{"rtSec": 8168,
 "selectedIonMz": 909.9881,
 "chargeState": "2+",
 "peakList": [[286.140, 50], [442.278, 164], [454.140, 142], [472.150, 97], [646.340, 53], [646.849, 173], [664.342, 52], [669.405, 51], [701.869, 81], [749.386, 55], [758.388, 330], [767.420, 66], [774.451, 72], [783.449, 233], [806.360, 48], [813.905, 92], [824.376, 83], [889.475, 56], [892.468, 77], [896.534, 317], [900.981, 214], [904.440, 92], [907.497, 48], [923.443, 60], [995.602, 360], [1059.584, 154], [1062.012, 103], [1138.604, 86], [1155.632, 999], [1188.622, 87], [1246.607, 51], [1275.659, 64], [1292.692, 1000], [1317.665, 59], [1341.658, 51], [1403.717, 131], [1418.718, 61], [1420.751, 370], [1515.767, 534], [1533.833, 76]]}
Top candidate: EGVLQHC(+57.02)VINNLPLGR
Match probability: 99%
PTMs: carbamidomethylation on C7
Formula: C78H131N25O23S
Mass error: +2.5 ppm
Bond coverage: 9 of 15
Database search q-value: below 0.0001
Protein match: Peroxiredoxin (BN1205_006520, A0A0F7V741)
Position in protein: 134-149
Precursor neutral mass: 1817.962 Da
Interpreted peaks:
ion	m/z
b3	286.140
y4	442.278
y11^2+	646.849
b6	664.342
y6	669.405
y13^2+	767.420
y7	783.449
b7-18	806.360
b7	824.376
y8	896.534
parent-18^2+	900.981
b8	923.443
y9	995.602
y10-17	1138.604
y10	1155.632
b11-18	1246.607
y11-17	1275.659
y11	1292.692
y12-17	1403.717
y12	1420.751
y13	1533.833

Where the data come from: The study covers Homo sapiens and Toxoplasma gondii RH. Recorded for this sample: strain: RH AP2XII-1 mAID / AP2XI-2 mAID; material: infected human foreskin fibroblast cells; genotype: AP2XII-1 and AP2XI-2 conditional double knockdown (auxin-inducible degron); treatment: indole-3-acetic acid (AP2 depletion); time: 48 h; medium: DMEM with 10% fetal bovine serum. The peptides result from digestion with trypsin. The instrument used was Q Exactive HF.